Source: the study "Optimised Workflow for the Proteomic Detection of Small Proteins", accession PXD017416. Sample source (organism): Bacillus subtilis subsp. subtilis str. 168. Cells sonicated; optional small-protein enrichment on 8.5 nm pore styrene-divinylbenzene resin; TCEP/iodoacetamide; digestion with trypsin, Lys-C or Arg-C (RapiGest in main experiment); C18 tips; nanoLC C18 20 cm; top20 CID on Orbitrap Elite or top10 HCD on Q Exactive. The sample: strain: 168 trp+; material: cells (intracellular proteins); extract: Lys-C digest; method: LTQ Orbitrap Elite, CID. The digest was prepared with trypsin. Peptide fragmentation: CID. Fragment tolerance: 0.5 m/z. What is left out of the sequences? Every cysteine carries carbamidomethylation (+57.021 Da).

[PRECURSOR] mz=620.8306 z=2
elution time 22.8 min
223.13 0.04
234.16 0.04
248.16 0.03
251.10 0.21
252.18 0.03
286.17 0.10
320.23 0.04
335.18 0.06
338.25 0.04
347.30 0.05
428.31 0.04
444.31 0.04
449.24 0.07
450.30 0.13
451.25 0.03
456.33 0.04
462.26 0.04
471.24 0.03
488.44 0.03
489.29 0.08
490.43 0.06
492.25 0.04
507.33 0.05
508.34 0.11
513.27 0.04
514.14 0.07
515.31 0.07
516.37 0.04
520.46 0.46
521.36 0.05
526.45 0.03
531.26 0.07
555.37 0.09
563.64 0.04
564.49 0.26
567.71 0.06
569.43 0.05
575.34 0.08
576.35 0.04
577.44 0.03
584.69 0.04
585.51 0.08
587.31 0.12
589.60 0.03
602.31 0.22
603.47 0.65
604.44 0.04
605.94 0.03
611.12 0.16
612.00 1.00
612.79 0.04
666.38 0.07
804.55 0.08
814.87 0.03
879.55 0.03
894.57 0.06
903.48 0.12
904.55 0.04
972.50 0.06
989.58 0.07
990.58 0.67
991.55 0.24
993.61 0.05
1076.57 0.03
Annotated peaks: parent-18^2+ (612.00) | y9 (990.58) | y10^2+ (564.49) | y9 13C (991.55) | b2 (251.10) | y8 (903.48) | y10-18^2+ (555.37) | y5 (575.34) | y7 (804.55) | b6 (666.38) | y9-18 (972.50) | b8 (894.57) | b9 (993.61) | y3 (347.30) | y8 13C (904.55) | y4-18 (444.31) | b3 (338.25) | y4 (462.26) | y5 13C (576.35) | b3-18 (320.23) | a2 (223.13) | b10-18 (1076.57) | y2 (248.16)
ID: LHSVNDLDVTK (prob. 99%)
Calculated mass: 1239.6459 Da | Precursor mass error: +0.6 ppm | Matched intensity: 49% | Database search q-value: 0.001 | Protein match: Flagellin (hag, P02968) | Protein positions: 191-201 | Organism: Bacillus subtilis | Neutral mass: 1239.647 Da